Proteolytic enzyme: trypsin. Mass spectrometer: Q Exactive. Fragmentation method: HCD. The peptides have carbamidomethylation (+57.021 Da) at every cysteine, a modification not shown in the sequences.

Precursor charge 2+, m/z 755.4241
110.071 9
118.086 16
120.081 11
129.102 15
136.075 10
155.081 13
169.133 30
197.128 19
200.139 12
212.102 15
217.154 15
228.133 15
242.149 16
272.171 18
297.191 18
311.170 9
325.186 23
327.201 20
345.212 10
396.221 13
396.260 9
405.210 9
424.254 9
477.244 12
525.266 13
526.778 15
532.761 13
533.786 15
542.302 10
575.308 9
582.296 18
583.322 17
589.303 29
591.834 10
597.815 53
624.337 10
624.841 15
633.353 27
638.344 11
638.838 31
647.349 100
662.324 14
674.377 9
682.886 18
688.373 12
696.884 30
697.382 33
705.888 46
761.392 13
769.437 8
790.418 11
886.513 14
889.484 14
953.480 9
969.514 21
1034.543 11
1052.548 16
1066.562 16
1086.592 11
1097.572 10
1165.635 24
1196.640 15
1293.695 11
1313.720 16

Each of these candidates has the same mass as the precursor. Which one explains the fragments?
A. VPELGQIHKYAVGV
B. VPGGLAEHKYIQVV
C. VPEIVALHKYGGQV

Choice B, VPGGLAEHKYIQVV.

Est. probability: 99%
Ions assigned:
110.071 → imm. H
118.086 → y1
136.075 → imm. Y
155.081 → int PG
169.133 → a2
197.128 → b2
200.139 → int QV-CO
212.102 → int PGG
217.154 → y2
228.133 → int QV
242.149 → int IQ
311.170 → b4
325.186 → int PGGL
327.201 → y3-H2O
345.212 → y3
396.221 → int PGGLA
396.260 → a5
405.210 → int YIQ
424.254 → b5
525.266 → int PGGLAE
526.778 → b10(2+)
583.322 → b11(2+)
591.834 → y10-NH3(2+)
624.337 → b7
638.344 → b12-H2O(2+)
638.838 → b12-NH3(2+)
647.349 → b12(2+)
688.373 → b13-NH3(2+)
696.884 → b13(2+)
697.382 → y13-NH3(2+)
705.888 → y13(2+)
761.392 → b8
886.513 → y7
889.484 → b9
1034.543 → b10-H2O
1052.548 → b10
1086.592 → y9
1165.635 → b11
1293.695 → b12
1313.720 → y12